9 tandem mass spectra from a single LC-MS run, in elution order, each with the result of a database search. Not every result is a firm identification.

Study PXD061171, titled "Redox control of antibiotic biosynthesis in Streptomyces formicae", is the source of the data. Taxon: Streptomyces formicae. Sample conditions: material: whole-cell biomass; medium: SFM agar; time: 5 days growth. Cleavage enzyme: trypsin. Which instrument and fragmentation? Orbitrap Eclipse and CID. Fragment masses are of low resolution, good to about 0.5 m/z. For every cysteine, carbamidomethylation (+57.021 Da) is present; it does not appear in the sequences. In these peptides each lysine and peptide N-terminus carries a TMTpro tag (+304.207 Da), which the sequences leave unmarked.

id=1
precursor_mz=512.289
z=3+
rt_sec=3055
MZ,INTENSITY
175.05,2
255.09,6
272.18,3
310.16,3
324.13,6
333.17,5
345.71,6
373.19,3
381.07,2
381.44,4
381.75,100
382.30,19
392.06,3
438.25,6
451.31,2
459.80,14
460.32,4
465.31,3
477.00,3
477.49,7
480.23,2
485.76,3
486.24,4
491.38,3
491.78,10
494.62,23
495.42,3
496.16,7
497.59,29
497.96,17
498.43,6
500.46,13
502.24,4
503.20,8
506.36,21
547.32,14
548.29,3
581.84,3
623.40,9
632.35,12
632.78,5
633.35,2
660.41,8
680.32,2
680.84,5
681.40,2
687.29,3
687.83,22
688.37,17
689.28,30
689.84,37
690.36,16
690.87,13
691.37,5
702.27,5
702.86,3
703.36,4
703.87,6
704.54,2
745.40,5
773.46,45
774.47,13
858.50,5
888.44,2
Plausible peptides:
1. RGEDLLSSTPR, almost certain
Species: Streptomyces formicae; Precursor neutral mass: 1533.845 Da; Cleavage: one end was not made by the enzyme
What each peak is: 175.05 (y1), 272.18 (y2), 373.19 (y3), 460.32 (y4), 547.32 (y5), 660.41 (y6), 773.46 (y7), 888.44 (y8), 381.75 (b4^2), 438.25 (b5^2), 494.62 (b6^2), 581.84 (b8^2), 632.35 (b9^2), 745.40 (b4-NH3), 623.40 (b9-H2O^2), 500.46 (y9-H2O^2 or b2-H2O), 506.36 (precursor-H2O^3), 548.29 (y5 13C), 774.47 (y7 13C)

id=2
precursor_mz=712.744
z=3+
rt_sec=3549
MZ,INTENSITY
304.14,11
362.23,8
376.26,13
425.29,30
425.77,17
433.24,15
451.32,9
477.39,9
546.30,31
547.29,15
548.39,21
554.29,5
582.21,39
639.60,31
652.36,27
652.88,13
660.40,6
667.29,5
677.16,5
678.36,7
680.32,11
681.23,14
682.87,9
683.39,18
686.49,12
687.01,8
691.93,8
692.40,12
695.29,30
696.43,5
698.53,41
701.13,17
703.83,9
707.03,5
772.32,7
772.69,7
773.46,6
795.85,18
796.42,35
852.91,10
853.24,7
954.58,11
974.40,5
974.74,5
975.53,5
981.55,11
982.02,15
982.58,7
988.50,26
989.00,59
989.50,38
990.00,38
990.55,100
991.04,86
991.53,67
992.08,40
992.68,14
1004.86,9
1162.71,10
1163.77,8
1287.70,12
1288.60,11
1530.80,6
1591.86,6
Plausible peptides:
1. GALPETTPTDIEKR, more likely than not
Precursor neutral mass: 2135.210 Da
What each peak is: 304.14 (y2^2), 425.29 (y4^2), 1162.71 (y7), 582.21 (y7^2), 683.39 (y9^2), 796.42 (y11^2), 852.91 (y12^2), 362.23 (b1), 433.24 (b2), 546.30 (b3), 772.69 (b5), 974.40 (b7), 1287.70 (b10), 701.13 (b11^2), 982.02 (b13^2), 691.93 (b11-H2O^2), 707.03 (precursor-H2O^3), 1163.77 (y7 13C), 1288.60 (b10 13C)

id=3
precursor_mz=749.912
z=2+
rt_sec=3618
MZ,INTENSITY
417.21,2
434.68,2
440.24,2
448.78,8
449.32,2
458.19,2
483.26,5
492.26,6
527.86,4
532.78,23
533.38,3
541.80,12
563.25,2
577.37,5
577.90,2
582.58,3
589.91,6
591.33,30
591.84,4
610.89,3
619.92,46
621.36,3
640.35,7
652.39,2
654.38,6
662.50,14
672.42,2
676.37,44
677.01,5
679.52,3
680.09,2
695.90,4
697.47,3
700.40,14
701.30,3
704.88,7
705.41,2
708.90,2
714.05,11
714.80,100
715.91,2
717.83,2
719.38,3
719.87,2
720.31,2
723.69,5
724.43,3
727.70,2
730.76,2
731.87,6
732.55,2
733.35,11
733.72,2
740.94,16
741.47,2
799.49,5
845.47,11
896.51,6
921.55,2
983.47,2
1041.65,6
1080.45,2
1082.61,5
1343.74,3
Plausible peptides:
1. SGNHPVSVVGIE, almost certain
Species: Streptomyces formicae; Precursor neutral mass: 1497.809 Da; Cleavage: one end was not made by the enzyme
What each peak is: 417.21 (y4), 799.49 (y8), 449.32 (b2), 563.25 (b3), 700.40 (b4), 896.51 (b6), 448.78 (b6^2), 1082.61 (b8), 541.80 (b8^2), 591.33 (b9^2), 619.92 (b10^2), 676.37 (b11^2), 532.78 (b8-H2O^2), 740.94 (precursor-H2O^2), 701.30 (b4 13C)

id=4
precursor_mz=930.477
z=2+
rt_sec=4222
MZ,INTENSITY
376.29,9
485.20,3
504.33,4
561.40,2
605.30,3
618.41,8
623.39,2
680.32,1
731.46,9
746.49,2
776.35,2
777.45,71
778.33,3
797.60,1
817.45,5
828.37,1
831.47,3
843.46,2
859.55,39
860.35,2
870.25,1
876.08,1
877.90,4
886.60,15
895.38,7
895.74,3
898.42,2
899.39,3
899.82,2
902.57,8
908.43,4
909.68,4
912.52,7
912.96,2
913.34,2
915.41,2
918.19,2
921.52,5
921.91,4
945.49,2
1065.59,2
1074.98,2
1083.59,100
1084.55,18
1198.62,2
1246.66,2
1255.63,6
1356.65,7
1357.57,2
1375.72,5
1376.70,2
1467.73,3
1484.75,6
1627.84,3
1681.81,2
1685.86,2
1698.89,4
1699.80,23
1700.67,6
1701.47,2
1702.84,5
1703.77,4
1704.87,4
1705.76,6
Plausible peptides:
1. AQTGDPASTLEFYR, almost certain
Species: Streptomyces formicae; Precursor neutral mass: 1858.939 Da; Cleavage: one end was not made by the enzyme
What each peak is: 485.20 (y3), 1083.59 (y9), 1198.62 (y10), 1255.63 (y11), 1356.65 (y12), 1484.75 (y13), 376.29 (b1), 504.33 (b2), 605.30 (b3), 777.45 (b5), 945.49 (b7), 1246.66 (b10), 1375.72 (b11), 1685.86 (b13), 1065.59 (y9-H2O), 1467.73 (y13-NH3), 921.52 (precursor-H2O^2), 778.33 (b5 13C), 1084.55 (y9 13C), 1357.57 (y12 13C), 1376.70 (b11 13C)

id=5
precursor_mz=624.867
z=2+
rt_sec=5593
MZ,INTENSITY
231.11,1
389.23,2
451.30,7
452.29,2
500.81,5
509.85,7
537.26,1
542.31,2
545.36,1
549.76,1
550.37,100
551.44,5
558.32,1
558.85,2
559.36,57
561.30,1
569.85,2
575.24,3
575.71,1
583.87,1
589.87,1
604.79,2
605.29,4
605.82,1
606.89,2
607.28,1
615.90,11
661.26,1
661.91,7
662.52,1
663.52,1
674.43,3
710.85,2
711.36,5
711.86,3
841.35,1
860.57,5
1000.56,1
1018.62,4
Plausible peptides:
1. QQLWGTVL, more likely than not
Precursor neutral mass: 1247.719 Da
What each peak is: 575.24 (y5), 674.43 (b3), 860.57 (b4), 1018.62 (b6), 615.90 (precursor-H2O^2)

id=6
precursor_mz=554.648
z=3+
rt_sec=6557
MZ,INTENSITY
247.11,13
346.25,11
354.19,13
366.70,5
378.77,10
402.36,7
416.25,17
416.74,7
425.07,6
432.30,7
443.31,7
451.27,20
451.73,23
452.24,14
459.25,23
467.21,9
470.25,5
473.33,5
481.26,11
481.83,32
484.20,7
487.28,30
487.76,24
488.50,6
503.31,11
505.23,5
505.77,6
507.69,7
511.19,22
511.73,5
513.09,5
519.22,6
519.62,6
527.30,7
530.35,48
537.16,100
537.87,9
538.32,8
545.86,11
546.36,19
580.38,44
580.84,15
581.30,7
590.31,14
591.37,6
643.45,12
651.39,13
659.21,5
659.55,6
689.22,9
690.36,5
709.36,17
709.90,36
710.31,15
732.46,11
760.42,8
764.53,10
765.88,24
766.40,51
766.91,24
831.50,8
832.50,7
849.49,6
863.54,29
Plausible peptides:
1. GIDAAVAAVSEELL, highly likely
Species: Streptomyces formicae; Precursor neutral mass: 1660.922 Da; Cleavage: one end was not made by the enzyme
What each peak is: 503.31 (y4), 689.22 (y6), 760.42 (y7), 732.46 (b5), 451.73 (b7^2), 487.28 (b8^2), 537.16 (b9^2), 580.38 (b10^2), 709.36 (b12^2), 766.40 (b13^2), 643.45 (b4-H2O), 590.31 (y5 or b3)

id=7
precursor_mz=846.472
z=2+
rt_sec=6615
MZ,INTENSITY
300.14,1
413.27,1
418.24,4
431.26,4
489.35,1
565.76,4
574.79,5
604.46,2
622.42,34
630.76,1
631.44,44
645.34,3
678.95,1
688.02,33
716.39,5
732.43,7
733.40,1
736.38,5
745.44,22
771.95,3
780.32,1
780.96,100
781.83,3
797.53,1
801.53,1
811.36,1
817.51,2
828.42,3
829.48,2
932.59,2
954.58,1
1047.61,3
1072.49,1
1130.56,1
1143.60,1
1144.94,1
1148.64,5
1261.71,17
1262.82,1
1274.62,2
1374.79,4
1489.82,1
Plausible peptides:
1. IADQISDTILDAL, highly likely
Species: Streptomyces formicae; Precursor neutral mass: 1690.929 Da; Cleavage: one end was not made by the enzyme
What each peak is: 431.26 (y4), 645.34 (y6), 1274.62 (y12), 418.24 (b1), 489.35 (b2), 604.46 (b3), 732.43 (b4), 932.59 (b6), 1047.61 (b7), 1148.64 (b8), 1261.71 (b9), 1374.79 (b10), 1489.82 (b11), 745.44 (b11^2), 828.42 (b5-NH3), 817.51 (a5), 733.40 (b4 13C), 1262.82 (b9 13C)

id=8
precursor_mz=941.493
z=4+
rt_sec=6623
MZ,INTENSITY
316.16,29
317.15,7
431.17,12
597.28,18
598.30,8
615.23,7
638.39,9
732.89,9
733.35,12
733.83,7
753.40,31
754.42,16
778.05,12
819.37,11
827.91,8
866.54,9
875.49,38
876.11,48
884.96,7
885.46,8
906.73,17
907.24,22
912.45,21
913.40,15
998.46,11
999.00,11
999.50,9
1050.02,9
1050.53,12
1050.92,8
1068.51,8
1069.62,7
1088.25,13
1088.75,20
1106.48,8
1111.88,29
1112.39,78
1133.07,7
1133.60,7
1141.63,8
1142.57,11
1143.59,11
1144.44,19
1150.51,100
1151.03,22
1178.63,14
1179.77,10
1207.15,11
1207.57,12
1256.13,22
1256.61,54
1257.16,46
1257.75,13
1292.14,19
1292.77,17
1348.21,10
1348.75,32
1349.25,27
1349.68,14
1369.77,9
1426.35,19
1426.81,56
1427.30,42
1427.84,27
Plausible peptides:
1. TTGTPLTYETLATLVEQCAGVALRPAELADPEA, highly likely
Species: Streptomyces formicae; Precursor neutral mass: 3761.943 Da; Cleavage: one end was not made by the enzyme
What each peak is: 316.16 (y3), 431.17 (y4), 615.23 (y6), 912.45 (y9), 1068.51 (y10), 875.49 (b6), 1369.77 (b10), 827.91 (b13^2), 1142.57 (b18^2), 1256.61 (b21^2), 1292.14 (b22^2), 1348.21 (b23^2), 1426.35 (b24^2), 597.28 (y6-H2O), 1050.53 (y10-H2O), 1133.60 (b18-H2O^2), 998.46 (y19^2 or b16^2), 598.30 (y6-H2O 13C), 913.40 (y9 13C)

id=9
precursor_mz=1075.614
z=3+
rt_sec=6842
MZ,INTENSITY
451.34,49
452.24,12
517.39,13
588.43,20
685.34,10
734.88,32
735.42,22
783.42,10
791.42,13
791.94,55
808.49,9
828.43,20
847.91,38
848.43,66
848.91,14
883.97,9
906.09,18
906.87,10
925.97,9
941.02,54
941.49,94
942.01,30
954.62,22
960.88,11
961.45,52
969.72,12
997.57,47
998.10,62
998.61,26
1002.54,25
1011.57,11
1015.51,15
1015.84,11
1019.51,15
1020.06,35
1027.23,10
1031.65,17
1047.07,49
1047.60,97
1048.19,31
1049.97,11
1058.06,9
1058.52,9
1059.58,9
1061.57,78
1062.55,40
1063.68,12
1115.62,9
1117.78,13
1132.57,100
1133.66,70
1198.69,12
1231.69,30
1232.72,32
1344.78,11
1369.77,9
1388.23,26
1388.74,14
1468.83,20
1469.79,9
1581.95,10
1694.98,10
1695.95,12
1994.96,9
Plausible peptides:
1. VIAPANVDLGDVLIDALVAN[-17.0265]GVEEVK, more likely than not
Precursor neutral mass: 3223.820 Da
What each peak is: 451.34 (y1), 808.49 (y4), 1061.57 (y7), 1132.57 (y8), 1231.69 (y9), 1344.78 (y10), 517.39 (b2), 588.43 (b3), 685.34 (b4), 969.72 (b7), 1369.77 (b11), 1468.83 (b12), 734.88 (b12^2), 1581.95 (b13), 791.94 (b13^2), 1694.98 (b14), 848.43 (b14^2), 941.49 (b16^2), 997.57 (b17^2), 1047.60 (b18^2), 1388.23 (b25^2), 1115.62 (y8-NH3), 452.24 (y1 13C), 1062.55 (y7 13C), 1133.66 (y8 13C), 1469.79 (b12 13C), 1695.95 (b14 13C)